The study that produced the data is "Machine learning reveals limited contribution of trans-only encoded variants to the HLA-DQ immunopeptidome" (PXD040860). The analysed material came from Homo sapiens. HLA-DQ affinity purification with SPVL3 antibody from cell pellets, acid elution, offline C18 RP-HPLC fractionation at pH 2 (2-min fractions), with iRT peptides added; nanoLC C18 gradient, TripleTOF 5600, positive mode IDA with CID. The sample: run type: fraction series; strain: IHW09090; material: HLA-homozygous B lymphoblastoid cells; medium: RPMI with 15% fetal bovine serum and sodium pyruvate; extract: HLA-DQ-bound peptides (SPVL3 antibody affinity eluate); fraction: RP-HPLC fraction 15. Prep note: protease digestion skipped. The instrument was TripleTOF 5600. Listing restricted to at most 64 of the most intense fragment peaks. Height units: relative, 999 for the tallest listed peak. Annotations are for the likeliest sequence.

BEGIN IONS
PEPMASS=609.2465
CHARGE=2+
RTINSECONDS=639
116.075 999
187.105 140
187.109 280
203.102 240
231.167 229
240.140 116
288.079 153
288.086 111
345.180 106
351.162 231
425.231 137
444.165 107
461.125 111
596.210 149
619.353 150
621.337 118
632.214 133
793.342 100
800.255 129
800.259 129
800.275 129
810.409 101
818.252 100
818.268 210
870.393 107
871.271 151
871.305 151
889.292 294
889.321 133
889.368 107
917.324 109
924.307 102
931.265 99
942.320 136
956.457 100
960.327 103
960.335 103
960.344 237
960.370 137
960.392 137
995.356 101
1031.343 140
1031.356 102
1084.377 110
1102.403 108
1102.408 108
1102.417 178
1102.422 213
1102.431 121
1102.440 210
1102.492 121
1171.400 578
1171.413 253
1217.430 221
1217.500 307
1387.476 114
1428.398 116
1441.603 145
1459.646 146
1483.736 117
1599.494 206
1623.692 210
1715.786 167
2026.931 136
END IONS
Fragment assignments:
ion	m/z
y1	116.075
y2	187.109
y13	1102.440
b3	288.086
b9	818.268
b10	889.321
b11	960.344
b12	1031.356
b13	1102.431
b9-H2O	800.275
b10-H2O	871.305
b11-H2O	942.320
b13-H2O	1084.377
parent	1217.500
Ranking: {"DDGDSDAAAAAAAP": "99%"}
Molecular formula: C47H72N14O24 | Intensity explained: 30% | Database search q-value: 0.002 | Protein: Tetratricopeptide repeat protein 39C (TTC39C, Q8N584) | Residues whose order the peaks leave open: D2-G3, D4-A9